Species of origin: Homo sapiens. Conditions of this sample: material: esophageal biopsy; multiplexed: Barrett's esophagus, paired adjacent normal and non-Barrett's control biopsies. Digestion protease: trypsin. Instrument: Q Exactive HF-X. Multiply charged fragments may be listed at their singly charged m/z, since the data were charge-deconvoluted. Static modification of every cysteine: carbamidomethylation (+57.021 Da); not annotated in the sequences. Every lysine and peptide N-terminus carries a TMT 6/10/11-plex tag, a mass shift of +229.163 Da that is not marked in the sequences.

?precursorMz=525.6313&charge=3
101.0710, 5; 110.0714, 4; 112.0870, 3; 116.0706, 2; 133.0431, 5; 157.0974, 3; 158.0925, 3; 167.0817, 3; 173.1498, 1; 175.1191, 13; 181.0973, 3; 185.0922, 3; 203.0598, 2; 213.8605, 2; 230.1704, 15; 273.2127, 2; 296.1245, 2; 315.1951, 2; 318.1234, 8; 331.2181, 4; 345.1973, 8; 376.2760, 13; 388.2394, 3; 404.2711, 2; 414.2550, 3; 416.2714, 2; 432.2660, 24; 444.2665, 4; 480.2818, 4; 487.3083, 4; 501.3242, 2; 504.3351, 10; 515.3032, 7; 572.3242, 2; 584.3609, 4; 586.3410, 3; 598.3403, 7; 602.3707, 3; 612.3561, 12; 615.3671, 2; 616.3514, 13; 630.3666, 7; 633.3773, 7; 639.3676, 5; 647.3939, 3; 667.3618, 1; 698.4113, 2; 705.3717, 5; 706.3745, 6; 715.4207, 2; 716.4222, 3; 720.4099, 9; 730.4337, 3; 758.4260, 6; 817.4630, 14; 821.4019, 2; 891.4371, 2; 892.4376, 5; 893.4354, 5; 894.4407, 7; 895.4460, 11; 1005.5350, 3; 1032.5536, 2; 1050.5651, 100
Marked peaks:
| m/z | ion |
|---|---|
| 376.2760 | y1 |
| 504.3351 | y2 |
| 633.3773 | y3 |
| 720.4099 | y4 |
| 817.4630 | y5 |
| 331.2181 | b1 |
| 432.2660 | b2 |
| 630.3666 | b4 |
| 758.4260 | b5 |
| 487.3083 | y2-NH3 |
| 615.3671 | y3-H2O |
| 616.3514 | y3-NH3 |
| 414.2550 | b2-H2O |
| 612.3561 | b4-H2O |
| 404.2711 | a2 |
| 501.3242 | a3 |
| 602.3707 | a4 |
| 730.4337 | a5 |
| 101.0710 | imm(Q) |
| 230.1704 | cleaved tag |
Rank 1: TTPTQPSEQK (confidence 99%)
Modifications: only the fixed ones; Monoisotopic mass: 1573.8717 Da; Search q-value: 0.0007; Source protein: SR-related and CTD-associated factor 4 (SCAF4, O95104); Residues: 236-245; Order taken from the database: P3-T4